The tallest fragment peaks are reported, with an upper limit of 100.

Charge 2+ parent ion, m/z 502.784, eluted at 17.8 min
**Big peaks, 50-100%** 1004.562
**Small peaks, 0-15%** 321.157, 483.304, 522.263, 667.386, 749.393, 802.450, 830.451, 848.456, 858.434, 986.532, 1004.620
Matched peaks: 522.263 is y4; 749.393 is y6 +NI; 848.456 is y7 +V; 483.304 is b4; 667.386 is b6 +PS; 830.451 is b7 +Y; 321.157 is y2-NH3; 802.450 is a7; 1004.562 is precursor
Match: RVNIPSYR
ID confidence: 0.90
Alternative assignments: none
Formula: C44H73N15O12
Calculated monoisotopic mass: 1003.5563 Da
Intensity explained: 92%
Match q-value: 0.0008
Source protein: Small ribosomal subunit protein uS4 (rpsD, B8H053)
Protein's organism: Caulobacter vibrioides
Measured neutral mass: 1003.553 Da
Stretches of unproven order: N3-I4, P5-S6

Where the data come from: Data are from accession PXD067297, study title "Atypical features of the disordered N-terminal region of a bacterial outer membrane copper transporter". Source species: Caulobacter vibrioides NA1000. Recorded for this sample: strain: NA1000; medium: PYE. The digestion used trypsin. The data come from timsTOF Pro.